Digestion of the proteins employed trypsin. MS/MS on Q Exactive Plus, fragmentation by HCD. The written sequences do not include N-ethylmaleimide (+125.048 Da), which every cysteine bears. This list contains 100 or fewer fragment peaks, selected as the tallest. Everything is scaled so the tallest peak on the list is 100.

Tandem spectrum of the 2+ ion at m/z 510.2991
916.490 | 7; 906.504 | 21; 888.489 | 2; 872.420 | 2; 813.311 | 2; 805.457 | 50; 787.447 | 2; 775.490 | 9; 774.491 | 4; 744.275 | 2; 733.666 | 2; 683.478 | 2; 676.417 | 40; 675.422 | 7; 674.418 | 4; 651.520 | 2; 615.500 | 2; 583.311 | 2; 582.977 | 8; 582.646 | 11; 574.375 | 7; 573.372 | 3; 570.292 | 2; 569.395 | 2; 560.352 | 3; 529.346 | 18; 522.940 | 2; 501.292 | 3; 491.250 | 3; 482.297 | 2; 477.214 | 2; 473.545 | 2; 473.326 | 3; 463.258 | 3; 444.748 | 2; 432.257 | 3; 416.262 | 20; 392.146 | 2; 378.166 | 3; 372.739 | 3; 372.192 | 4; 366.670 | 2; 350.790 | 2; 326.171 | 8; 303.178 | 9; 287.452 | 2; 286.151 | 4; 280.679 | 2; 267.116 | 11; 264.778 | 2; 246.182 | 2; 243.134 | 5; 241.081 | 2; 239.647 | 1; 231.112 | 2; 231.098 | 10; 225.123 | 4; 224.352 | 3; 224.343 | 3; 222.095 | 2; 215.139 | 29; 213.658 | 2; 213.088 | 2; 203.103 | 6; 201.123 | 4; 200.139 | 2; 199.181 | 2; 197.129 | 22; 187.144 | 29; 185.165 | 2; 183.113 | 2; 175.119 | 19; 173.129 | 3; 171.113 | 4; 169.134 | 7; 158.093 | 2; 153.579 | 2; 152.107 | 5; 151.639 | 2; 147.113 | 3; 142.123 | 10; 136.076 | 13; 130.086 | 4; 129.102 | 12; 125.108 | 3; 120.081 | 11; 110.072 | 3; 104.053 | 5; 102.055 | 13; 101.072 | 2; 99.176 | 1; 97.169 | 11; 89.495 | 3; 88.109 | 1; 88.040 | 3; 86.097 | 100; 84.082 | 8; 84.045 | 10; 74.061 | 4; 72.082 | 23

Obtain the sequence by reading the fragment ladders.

Taking the precursor at m/z 510.2991 with its charge of 2+, we get a neutral mass of 1018.584 Da.

We read the y series from the C-terminus, starting from water plus a proton (19.018):
y1 175.119: +156.101 = R
y2 303.178: +128.059 = Q
y3 416.262: +113.084 = L/I
y4 529.346: +113.084 = L/I
y5 676.417: +147.071 = F
y6 805.457: +129.040 = E
y7 906.504: +101.047 = T
Step from the last y ion to MH+: 113.09 = L/I

Starting from a proton (1.007), the b series reads from the N-terminus:
b2 215.139: +214.132 = perhaps L/I + T (order unknown)
b4 491.250: +276.111 = perhaps E + F (order unknown)

Peptide match LTEFLLQR; calc. mass 1018.581 Da. Note that the steps do not separate L from I.

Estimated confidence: 99%
Interpreted peaks:
74.061: imm. T
84.045: imm. E-H2O
86.097: imm. L/I
101.072: imm. Q
102.055: imm. E
120.081: imm. F
158.093: y1-NH3
175.119: y1
187.144: a2
197.129: b2-H2O
203.103: TE-CO internal
213.088: TE-H2O internal
215.139: b2
231.098: TE internal
286.151: y2-NH3
303.178: y2
326.171: b3-H2O
378.166: TEF internal
416.262: y3
444.748: y7-H2O++
463.258: a4
491.250: b4
501.292: prec-H2O++
529.346: y4
676.417: y5
787.447: y6-H2O
805.457: y6
888.489: y7-H2O
906.504: y7